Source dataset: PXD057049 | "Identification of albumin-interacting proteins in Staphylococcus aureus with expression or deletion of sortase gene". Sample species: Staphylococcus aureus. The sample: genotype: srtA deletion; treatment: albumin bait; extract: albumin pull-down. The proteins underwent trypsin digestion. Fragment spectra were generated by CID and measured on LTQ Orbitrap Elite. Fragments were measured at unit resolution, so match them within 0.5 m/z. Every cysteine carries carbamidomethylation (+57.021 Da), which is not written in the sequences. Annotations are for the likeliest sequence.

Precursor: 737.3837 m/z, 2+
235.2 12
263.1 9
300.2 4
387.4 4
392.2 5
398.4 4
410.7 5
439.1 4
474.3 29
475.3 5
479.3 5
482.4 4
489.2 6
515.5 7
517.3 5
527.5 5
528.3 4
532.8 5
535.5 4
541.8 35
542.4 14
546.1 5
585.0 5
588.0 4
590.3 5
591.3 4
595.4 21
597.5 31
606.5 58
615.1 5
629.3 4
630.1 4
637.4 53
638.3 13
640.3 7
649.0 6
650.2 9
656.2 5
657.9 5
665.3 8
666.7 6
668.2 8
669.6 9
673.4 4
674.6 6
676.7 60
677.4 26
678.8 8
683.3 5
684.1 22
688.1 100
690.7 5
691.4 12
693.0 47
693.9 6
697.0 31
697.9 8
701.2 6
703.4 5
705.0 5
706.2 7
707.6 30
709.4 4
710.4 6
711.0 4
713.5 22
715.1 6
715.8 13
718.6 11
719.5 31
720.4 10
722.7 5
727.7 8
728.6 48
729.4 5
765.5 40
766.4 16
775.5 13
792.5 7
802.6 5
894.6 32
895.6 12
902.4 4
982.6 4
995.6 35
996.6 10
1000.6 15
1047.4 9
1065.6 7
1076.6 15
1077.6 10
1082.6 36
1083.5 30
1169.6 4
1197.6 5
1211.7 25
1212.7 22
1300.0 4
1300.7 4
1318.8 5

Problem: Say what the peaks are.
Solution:
235.2 a(2)
263.1 b(2)
387.4 y(3)
392.2 b(3)
474.3 y(4)
475.3 y(4) M+1
479.3 b(4)
541.8 y(9)(2+)
597.5 y(10)-18(2+)
606.5 y(10)(2+)
637.4 y(5)
638.3 y(5) M+1
688.1 y(11)(2+)
691.4 b(6)-18
709.4 b(6)
728.6 p-18(2+)
765.5 y(6)
766.4 y(6) M+1
894.6 y(7)
895.6 y(7) M+1
982.6 b(8)-18
995.6 y(8)
996.6 y(8) M+1
1000.6 b(8)
1065.6 y(9)-17
1082.6 y(9)
1083.5 y(9) M+1
1169.6 b(10)-17
1211.7 y(10)
1212.7 y(10) M+1

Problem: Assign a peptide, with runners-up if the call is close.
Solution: VYESTEKYSVLR
Probability: 99%

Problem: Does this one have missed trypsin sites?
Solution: 1 in total, after K7.

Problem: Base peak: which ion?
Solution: The peak at m/z 688.1 is y(11)(2+): the last 11 residues (YESTEKYSVLR), charge 2+.